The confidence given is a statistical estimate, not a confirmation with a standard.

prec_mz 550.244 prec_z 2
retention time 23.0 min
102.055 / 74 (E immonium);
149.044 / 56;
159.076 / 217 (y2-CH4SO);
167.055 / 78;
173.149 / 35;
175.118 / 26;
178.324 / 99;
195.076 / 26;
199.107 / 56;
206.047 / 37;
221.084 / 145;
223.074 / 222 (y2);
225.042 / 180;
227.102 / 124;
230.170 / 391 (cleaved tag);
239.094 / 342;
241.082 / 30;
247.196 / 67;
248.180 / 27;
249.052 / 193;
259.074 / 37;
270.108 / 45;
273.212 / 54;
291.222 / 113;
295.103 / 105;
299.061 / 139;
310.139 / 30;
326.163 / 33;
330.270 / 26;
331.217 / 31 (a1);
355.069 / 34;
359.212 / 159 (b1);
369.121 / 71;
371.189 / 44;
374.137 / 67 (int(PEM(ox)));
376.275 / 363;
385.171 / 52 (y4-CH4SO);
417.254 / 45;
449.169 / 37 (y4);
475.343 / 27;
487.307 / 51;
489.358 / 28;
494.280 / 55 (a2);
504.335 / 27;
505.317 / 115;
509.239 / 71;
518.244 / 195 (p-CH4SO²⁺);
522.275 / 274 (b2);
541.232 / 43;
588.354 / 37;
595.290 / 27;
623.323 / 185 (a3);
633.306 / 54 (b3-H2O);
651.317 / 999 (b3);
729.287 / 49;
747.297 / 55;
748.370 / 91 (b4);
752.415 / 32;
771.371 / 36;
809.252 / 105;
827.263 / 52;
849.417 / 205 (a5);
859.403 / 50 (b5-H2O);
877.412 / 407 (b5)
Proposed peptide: (tmt)-EYEPEM(ox)G
Confidence: 95%
Formula: C44[13C]4H71N8[15N]O18S
Monoisotopic mass: 1098.4742 Da
Intensity explained: 52%
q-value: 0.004
Observed mass: 1098.473 Da
Cleavage: one end was not made by the enzyme
Residues the ladder does not order: M6-G7

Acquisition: This sample is of Mus musculus origin. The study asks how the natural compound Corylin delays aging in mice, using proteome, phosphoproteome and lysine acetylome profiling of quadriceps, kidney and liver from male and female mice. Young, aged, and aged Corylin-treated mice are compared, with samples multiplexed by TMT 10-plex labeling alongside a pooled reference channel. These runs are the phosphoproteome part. Sample details: strain: C57BL/6J; material: quadriceps muscle; extract: TiO2 phosphopeptide enrichment (acetyl-lysine flow-through); sex: female; mixed groups: young, aged, aged + Corylin, pooled reference. Digested with trypsin. Measurements were performed with Orbitrap Fusion Lumos as the instrument.